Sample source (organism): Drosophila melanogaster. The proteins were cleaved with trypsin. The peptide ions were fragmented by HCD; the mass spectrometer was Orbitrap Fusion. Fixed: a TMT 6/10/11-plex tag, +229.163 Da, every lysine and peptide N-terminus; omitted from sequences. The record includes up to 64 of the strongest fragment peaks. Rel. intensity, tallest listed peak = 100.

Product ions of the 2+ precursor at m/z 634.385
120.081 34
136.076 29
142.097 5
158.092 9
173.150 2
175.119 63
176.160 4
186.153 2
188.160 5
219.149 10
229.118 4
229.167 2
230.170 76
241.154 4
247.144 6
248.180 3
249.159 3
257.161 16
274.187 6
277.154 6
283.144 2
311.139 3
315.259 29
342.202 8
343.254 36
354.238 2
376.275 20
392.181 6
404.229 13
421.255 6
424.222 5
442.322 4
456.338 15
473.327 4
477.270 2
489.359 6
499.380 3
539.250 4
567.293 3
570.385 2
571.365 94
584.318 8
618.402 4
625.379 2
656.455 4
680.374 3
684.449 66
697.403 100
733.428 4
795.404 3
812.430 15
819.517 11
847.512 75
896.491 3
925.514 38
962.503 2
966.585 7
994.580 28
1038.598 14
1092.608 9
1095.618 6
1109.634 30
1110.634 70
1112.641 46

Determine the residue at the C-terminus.
Arginine, i.e. R.

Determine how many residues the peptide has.
The peptide is 8 residues long.

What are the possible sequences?
1) IIDLYFVR - 99%

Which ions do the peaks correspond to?
120.081 [imm F]; 136.076 [imm Y]; 158.092 [y1-NH3]; 175.119 [y1]; 219.149 [internal-FV-CO]; 229.118 [internal-ID]; 230.170 [cleaved tag]; 247.144 [internal-FV]; 249.159 [internal-LY-CO]; 257.161 [y2-NH3]; 274.187 [y2]; 277.154 [internal-LY]; 283.144 [internal-YF-CO]; 311.139 [internal-YF]; 315.259 [a1]; 342.202 [internal-IDL]; 343.254 [b1]; 392.181 [internal-DLY]; 404.229 [y3-NH3]; 421.255 [y3]; 424.222 [internal-LYF]; 456.338 [b2]; 539.250 [internal-DLYF]; 567.293 [y4-NH3]; 571.365 [b3]; 584.318 [y4]; 625.379 [parent-H2O^2]; 656.455 [a4]; 680.374 [y5-NH3]; 684.449 [b4]; 697.403 [y5]; 795.404 [y6-NH3]; 812.430 [y6]; 819.517 [a5]; 847.512 [b5]; 925.514 [y7]; 966.585 [a6]; 994.580 [b6]

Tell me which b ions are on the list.
b1, b2, b3, b4, b5 and b6.

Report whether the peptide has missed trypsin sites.
None present.

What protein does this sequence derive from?
Trafficking protein particle complex subunit 5 (Trs31, Q7K2Q8), residues 71 to 78.